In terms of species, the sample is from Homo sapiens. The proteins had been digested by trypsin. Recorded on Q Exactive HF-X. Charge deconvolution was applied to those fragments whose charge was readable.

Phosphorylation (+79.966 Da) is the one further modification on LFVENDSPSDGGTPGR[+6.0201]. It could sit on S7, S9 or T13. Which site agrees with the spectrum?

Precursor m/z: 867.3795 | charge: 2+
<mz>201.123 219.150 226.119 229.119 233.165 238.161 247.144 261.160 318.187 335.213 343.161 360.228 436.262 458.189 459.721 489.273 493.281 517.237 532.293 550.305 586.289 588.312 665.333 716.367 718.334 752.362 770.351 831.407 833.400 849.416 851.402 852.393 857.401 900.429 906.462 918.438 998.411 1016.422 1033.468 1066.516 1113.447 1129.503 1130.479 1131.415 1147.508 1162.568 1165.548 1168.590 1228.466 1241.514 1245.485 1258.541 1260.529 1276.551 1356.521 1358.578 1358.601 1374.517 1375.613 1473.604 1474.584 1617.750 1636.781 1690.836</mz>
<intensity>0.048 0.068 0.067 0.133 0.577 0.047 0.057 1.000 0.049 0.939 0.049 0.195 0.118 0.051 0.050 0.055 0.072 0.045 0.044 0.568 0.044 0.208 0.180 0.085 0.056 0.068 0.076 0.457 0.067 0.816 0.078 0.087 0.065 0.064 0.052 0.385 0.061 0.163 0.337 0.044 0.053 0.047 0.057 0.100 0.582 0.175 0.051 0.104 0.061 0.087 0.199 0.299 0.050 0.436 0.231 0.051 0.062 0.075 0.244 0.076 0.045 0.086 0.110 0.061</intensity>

The observation of y8 at 752.362 and y9 at 849.416 is consistent with S7 and inconsistent with S9. The modification must be on S7, not on T13, to fit y6 at 550.305, y7 at 665.333 and y9 at 849.416. The modification is on S7: LFVENDS[+79.9663]PSDGGTPGR[+6.0201].

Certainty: 98%
What each peak is:
  238.16 y2
  335.21 y3
  436.26 y4
  493.28 y5
  550.31 y6
  665.33 y7
  752.36 y8
  849.42 y9
  1016.42 y10
  1245.49 y12
  1374.52 y13
  1473.60 y14
  261.16 b2
  360.23 b3
  489.27 b4
  718.33 b6
  318.19 y3-NH3
  532.29 y6-H2O
  831.41 y9-H2O
  918.44 y10-H3PO4
  998.41 y10-H2O
  459.72 y10-H3PO4++
  1033.47 y11-H3PO4
  517.24 y11-H3PO4++
  1147.51 y12-H3PO4
  1228.47 y12-NH3
  1276.55 y13-H3PO4
  1356.52 y13-H2O
  1375.61 y14-H3PO4
  586.29 b5-NH3
  233.17 a2
  201.12 int VE-CO
  219.15 int FV-CO
  229.12 int VE
  247.14 int FV
  343.16 int VEN
  458.19 int VEND